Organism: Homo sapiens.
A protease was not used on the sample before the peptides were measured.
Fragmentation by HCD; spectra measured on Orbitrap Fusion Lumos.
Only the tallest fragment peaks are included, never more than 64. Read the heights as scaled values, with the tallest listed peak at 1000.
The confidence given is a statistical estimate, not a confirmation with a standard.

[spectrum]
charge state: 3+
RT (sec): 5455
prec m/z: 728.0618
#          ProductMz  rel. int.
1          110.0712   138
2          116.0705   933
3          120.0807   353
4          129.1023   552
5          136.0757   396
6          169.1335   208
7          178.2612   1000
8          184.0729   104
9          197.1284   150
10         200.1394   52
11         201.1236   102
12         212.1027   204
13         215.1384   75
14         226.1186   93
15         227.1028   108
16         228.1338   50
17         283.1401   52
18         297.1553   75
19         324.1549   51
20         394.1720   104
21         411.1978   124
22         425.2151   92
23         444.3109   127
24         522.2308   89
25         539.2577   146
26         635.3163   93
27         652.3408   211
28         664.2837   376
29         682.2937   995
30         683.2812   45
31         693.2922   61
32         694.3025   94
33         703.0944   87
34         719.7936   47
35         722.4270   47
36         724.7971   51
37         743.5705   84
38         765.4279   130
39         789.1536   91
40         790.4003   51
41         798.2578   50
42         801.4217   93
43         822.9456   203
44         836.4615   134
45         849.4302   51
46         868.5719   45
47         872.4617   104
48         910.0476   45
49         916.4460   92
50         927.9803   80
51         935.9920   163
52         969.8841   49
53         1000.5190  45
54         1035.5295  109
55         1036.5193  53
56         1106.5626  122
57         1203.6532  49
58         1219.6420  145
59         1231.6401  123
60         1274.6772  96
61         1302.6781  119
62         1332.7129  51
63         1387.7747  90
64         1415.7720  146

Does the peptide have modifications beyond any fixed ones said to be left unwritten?
None.

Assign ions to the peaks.
y1: 116.07
y2: 215.14
b2: 212.10
b3: 283.14
b4: 411.20
b5: 539.26
b6: 652.34
b7: 765.43
b8: 836.46
b15++: 822.95
b17++: 935.99
y2-H2O: 197.13
b4-NH3: 394.17
b5-NH3: 522.23
b6-NH3: 635.32
internal PAQ: 297.16
internal PEP: 324.15
internal PAQQ: 425.22
imm. F: 120.08
imm. Y: 136.08

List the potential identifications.
#1 NPAQQILAYAGFRLTPEPVP	firm, 99%

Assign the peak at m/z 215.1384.
m/z 215.1384, ion y2, the last 2 residues (VP), charge 1+.

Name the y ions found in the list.
y1 and y2.

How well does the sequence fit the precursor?
Referenced to the computed m/z of 728.0600, the error is +2.4 ppm.

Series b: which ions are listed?
b2, b3, b4, b5, b6, b7, b8, b15 and b17.